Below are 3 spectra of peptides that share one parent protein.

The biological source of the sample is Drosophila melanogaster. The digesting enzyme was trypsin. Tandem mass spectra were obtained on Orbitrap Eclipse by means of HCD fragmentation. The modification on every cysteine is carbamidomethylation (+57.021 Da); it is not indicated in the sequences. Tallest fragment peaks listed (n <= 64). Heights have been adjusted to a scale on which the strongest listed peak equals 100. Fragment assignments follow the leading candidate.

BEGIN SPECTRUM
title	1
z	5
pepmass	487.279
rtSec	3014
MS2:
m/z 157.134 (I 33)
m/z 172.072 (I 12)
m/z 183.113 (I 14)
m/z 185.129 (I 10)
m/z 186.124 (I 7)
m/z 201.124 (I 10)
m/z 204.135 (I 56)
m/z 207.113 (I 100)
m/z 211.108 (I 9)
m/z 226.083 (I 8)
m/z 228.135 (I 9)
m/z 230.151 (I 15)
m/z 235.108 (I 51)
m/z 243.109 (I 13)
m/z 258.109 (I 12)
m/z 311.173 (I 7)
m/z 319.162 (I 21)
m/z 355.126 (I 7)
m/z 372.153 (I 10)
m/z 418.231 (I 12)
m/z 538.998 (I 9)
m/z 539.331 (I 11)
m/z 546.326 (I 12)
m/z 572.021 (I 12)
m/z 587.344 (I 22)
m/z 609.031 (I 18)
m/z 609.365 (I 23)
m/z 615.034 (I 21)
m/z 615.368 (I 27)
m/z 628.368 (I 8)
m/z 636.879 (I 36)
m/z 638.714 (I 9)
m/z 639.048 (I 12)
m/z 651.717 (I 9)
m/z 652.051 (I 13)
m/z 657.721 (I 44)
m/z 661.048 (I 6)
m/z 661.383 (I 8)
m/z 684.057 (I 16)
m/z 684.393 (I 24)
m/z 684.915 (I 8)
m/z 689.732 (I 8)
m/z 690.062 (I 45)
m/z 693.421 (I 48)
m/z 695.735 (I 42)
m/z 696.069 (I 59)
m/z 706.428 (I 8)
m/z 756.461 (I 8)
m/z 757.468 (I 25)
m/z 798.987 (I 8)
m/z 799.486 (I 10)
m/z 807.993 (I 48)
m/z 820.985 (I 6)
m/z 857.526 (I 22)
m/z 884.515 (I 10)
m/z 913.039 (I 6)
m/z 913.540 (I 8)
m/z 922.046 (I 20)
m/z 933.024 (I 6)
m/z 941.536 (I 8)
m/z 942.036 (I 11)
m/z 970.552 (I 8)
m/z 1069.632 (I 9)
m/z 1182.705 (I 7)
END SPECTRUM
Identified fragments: 204.135 y2+ +GK, 319.162 y3+ +D, 418.231 y4+ +V, 546.326 y5+ +K, 587.344 y10++, 636.879 y11++ +V, 693.421 y12++ +I, 757.468 y13++ +K, 807.993 y14++ +T, 538.998 y14+++, 857.526 y15++ +V, 572.021 y15+++, 922.046 y16++ +E, 615.034 y16+++, 638.714 y17+++ +A, 657.721 y18+++ +G, 695.735 y19+++ +N, 235.108 b2+ +YA, 186.124 y2-H2O+, 628.368 y6-NH3+, 798.987 y14-H2O++, 799.486 y14-NH3++, 913.039 y16-H2O++, 913.540 y16-NH3++, 207.113 a2+, 157.134 AL-CO internal, 172.072 NG internal, 183.113 VT-H2O internal, 185.129 AL internal, 201.124 VT internal, 228.135 LN internal, 230.151 TK internal, 243.109 NGA internal, 258.109 GAE internal, 372.153 NGAE internal, 539.331 y14+++ iso1, 615.368 y16+++ iso1, 639.048 y17+++ iso1, 696.069 y19+++ iso1
What it could be:
1. YALNGAEVTKIVMQRLVKVDGK - 99%

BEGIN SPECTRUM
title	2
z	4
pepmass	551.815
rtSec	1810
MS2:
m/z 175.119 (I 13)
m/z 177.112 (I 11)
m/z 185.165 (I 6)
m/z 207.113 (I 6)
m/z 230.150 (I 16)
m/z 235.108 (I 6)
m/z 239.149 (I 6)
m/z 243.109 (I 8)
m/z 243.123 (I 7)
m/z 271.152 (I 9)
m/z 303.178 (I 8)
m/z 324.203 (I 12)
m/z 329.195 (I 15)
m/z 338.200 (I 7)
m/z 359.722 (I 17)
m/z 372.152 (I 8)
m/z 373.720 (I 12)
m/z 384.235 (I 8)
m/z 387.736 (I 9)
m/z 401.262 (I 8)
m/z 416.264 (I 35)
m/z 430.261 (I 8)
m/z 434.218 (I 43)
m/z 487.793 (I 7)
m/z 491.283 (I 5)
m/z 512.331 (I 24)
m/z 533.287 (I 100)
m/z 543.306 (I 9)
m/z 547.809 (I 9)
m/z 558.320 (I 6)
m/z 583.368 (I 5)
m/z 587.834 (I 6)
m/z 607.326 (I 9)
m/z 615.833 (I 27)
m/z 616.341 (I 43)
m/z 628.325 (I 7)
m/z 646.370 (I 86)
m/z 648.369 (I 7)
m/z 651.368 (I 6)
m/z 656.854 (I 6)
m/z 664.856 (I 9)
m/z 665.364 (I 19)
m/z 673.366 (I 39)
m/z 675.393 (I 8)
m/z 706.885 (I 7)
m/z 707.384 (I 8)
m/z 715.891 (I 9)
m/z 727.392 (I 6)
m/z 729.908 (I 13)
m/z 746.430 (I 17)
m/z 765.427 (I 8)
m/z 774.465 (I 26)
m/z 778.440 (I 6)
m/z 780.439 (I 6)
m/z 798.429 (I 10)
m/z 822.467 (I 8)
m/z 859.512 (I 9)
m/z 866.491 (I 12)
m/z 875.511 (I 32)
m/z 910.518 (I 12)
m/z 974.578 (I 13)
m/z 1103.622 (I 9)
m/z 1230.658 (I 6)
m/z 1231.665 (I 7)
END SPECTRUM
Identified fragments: 175.119 y1+ +R, 303.178 y2+ +Q, 434.218 y3+ +M, 533.287 y4+ +V, 646.370 y5+ +I, 774.465 y6+ +K, 387.736 y6++, 875.511 y7+ +T, 974.578 y8+ +V, 487.793 y8++, 1103.622 y9+ +E, 587.834 y10++ +A, 616.341 y11++ +G, 673.366 y12++ +N, 729.908 y13++ +L, 765.427 y14++ +A, 271.152 b2+ +NR, 384.235 b3+ +L, 512.331 b4+ +K, 675.393 b5+ +Y, 338.200 b5++, 746.430 b6+ +A, 373.720 b6++, 859.512 b7+ +L, 430.261 b7++, 1230.658 b11+, 615.833 b11++, 665.364 b12++ +V, 715.891 b13++ +T, 543.306 y9-H2O++, 664.856 y12-NH3++, 329.195 b5-H2O++, 607.326 b11-NH3++, 656.854 b12-NH3++, 706.885 b13-H2O++, 707.384 b13-NH3++, 207.113 YA-CO internal, 230.150 TK internal, 235.108 YA internal, 243.109 NGA internal, 372.152 NGAE internal, 1231.665 b11+ iso1
What it could be:
1. NRLKYALNGAEVTKIVMQR - 99%

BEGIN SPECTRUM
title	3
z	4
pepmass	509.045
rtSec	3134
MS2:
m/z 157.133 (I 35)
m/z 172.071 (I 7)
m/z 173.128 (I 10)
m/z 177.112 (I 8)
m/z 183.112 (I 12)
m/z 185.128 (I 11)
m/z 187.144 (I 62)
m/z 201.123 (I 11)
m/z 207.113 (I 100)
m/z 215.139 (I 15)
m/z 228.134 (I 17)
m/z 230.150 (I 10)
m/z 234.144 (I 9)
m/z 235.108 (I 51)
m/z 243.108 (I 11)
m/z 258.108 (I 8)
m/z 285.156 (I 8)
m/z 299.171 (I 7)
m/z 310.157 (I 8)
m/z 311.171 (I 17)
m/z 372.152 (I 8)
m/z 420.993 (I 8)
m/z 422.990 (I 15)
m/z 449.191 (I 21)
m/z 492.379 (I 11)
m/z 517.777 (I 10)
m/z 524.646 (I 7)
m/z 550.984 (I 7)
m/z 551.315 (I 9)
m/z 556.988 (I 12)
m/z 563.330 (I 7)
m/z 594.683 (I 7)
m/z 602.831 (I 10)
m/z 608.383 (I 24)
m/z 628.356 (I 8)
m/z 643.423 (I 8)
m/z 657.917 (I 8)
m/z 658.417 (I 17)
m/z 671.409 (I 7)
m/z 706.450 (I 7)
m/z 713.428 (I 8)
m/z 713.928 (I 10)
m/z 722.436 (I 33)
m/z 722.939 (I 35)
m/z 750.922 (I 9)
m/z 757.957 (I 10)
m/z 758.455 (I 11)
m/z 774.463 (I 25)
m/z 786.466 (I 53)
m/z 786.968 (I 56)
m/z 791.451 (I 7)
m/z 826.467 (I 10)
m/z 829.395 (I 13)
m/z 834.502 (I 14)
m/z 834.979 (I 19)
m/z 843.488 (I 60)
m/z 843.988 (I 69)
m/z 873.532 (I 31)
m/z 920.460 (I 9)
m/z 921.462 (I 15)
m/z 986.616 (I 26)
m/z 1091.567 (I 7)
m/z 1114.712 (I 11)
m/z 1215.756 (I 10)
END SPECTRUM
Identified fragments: 643.423 y5+, 774.463 y6+ +M, 873.532 y7+ +V, 986.616 y8+ +I, 1114.712 y9+ +K, 1215.756 y10+ +T, 608.383 y10++, 657.917 y11++ +V, 722.436 y12++ +E, 757.957 y13++ +A, 786.466 y14++ +G, 524.646 y14+++, 843.488 y15++ +N, 235.108 b2+ +YA, 713.428 y12-H2O++, 713.928 y12-NH3++, 834.979 y15-NH3++, 207.113 a2+, 157.133 AL-CO internal, 172.071 NG internal, 173.128 VT-CO internal, 183.112 VT-H2O internal, 185.128 AL internal, 201.123 VT internal, 228.134 LN internal, 230.150 TK internal, 243.108 NGA internal, 258.108 GAE internal, 285.156 LNG internal, 299.171 ALN internal, 372.152 NGAE internal, 722.939 y12++ iso1, 758.455 y13++ iso1, 786.968 y14++ iso1, 843.988 y15++ iso1
What it could be:
1. YALNGAEVTKIVMQRLVK - 99%

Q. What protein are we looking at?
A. Small ribosomal subunit protein eS4 (RpS4, P41042).

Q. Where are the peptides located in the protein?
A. NRLKYALNGAEVTKIVMQR (50-68), YALNGAEVTKIVMQRLVK (54-71), YALNGAEVTKIVMQRLVKVDGK (54-75).

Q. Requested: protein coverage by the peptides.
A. Out of 261 residues, 26; that is 10%.